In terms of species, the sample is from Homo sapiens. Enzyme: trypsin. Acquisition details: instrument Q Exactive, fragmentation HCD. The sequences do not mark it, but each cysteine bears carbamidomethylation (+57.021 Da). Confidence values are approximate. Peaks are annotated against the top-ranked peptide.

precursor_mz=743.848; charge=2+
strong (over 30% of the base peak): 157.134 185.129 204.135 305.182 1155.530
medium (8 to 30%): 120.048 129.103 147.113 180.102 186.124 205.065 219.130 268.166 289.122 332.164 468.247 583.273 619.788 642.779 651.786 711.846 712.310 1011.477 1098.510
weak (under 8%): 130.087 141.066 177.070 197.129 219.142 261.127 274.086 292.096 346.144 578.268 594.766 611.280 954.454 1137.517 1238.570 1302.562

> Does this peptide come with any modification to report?
The answer is yes: oxidation on M3 and a diglycine remnant of ubiquitin on K7.

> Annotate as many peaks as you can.
147.11 y(1)+ +K
204.14 y(2)+ +G
305.18 y(3)+ +T
468.25 y(4)+ +Y
583.27 y(5)+ +D
712.31 y(6)+ +E
954.45 y(7)+ +K[GG]
1011.48 y(8)+ +G
1098.51 y(9)+ +S
1155.53 y(10)+ +G
578.27 y(10)++
1302.56 y(11)+ +M[Oxidation]
651.79 y(11)++
185.13 b(2)+ +AI
332.16 b(3)+ +M[Oxidation]
129.10 y(1)-H2O+
130.09 y(1)-NH3+
186.12 y(2)-H2O+
1137.52 y(10)-H2O+
1238.57 y(11)-CH4SO+
619.79 y(11)-CH4SO++
642.78 y(11)-H2O++
268.17 b(3)-CH4SO+
157.13 a(2)+
711.85 p-CH4SO++
177.07 internal M[Oxidation]G-CO
205.07 internal M[Oxidation]G
261.13 internal IM[Oxidation]
274.09 internal M[Oxidation]GS-H2O
292.10 internal M[Oxidation]GS

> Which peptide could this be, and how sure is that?
1. AIM[Oxidation]GSGK[GG]EDYTGK (99%)